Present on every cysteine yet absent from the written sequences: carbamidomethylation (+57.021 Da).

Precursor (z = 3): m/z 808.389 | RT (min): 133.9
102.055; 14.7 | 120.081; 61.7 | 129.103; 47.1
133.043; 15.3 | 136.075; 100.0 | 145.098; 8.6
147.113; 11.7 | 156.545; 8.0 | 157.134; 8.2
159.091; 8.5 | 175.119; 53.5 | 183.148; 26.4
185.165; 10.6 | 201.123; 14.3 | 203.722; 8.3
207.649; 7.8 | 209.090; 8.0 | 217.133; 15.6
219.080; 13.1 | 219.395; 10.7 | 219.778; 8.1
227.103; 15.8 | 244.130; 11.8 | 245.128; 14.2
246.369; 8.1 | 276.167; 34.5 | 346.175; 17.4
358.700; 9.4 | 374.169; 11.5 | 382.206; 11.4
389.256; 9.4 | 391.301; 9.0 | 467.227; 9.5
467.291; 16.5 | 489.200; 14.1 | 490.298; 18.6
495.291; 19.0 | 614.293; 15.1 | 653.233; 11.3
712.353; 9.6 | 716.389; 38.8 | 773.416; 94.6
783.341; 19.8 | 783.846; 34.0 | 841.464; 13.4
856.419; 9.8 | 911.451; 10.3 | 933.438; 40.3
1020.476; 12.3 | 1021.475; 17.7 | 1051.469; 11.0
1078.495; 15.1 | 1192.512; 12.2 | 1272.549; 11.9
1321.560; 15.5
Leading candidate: LSYPLGGGLPFEDGSCGPETLTR
Assignment confidence: 99%
PTMs: only the fixed ones
Elemental formula: C106H163N27O36S
Monoisotopic mass: 2422.1475 Da
Intensity explained: 70%
Bond coverage: 12 of 22
Protein match: WD repeat-containing protein 81 (WDR81, Q562E7)
Species: Homo sapiens
Observed mass: 2422.145 Da
Order not fixed by the main ion series: L1-S2, Y3-L9, P10-F11, D13-G14, P18-E19
Fragment matches: 175.119 is y1, 276.167 is y2, 389.256 is y3, 490.298 is y4, 716.389 is y6, 358.700 is y6^2, 773.416 is y7, 933.438 is y8, 467.227 is y8^2, 1020.476 is y9, 1192.512 is y11, 1321.560 is y12, 783.341 is y14^2, 201.123 is b2, 1021.475 is y20-18^2, 346.175 is b3-18, 209.090 is PE-18 internal, 217.133 is PF-28 internal, 227.103 is PE internal, 245.128 is PF internal, 374.169 is PFE internal, 382.206 is PLGGG internal, 489.200 is PFED internal, 495.291 is PLGGGL internal, 102.055 is Imm-E, 120.081 is Imm-F, 133.043 is Imm-C(cam), 136.075 is Imm-Y, 783.846 is y14^2 M+1

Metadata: Sample species: Homo sapiens. Sample details: strain: primary erythroid progenitor (CFU-E) cells; material: whole cell lysate; clinical group: healthy donor; treatment: unstimulated, growth factor deprived; method: label-free LC-MS/MS, Q Exactive. Protein cleavage by trypsin. The experiment used HCD for fragmentation.